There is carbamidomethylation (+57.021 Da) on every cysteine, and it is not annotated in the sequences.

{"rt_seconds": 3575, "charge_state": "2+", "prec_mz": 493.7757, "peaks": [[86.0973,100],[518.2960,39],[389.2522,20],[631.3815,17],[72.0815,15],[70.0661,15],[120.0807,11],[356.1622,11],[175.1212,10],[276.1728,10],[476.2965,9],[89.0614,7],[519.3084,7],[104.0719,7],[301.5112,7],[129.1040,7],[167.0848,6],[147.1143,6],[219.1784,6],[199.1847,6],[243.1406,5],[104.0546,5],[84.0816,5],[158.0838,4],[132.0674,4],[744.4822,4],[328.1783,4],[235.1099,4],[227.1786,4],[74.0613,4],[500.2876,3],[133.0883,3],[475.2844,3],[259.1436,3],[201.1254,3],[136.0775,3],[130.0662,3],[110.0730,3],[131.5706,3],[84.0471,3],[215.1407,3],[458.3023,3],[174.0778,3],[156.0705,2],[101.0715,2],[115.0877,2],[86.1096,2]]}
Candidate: [Gln->pyro-Glu]-QMLLELTR (confidence 95%)
Modified residues: cyclisation to pyroglutamate on the N-terminus
Source protein: Bcl-2-like protein 13 (BCL2L13, Q9BXK5)
Peaks accounted for:
m/z 175.1212: y(1) +R
m/z 389.2522: y(3) +LT
m/z 518.2960: y(4) +E
m/z 631.3815: y(5) +L
m/z 356.1622: b(3) +[Gln->pyro-Glu]-QML
m/z 259.1436: y(2)-NH3
m/z 500.2876: y(4)-H2O
m/z 215.1407: internal LT
m/z 227.1786: internal LL
m/z 74.0613: imm. T
m/z 86.0973: imm. L/I
m/z 101.0715: imm. Q
m/z 104.0546: imm. M

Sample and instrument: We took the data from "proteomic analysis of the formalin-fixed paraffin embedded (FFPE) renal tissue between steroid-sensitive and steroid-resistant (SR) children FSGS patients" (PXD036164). The sample is from Homo sapiens. Sample details: material: kidney biopsy, formalin-fixed paraffin-embedded; clinical group: focal segmental glomerulosclerosis (children). Digestion protease: trypsin. The fragmentation method was HCD, and the measurements were made on Q Exactive HF.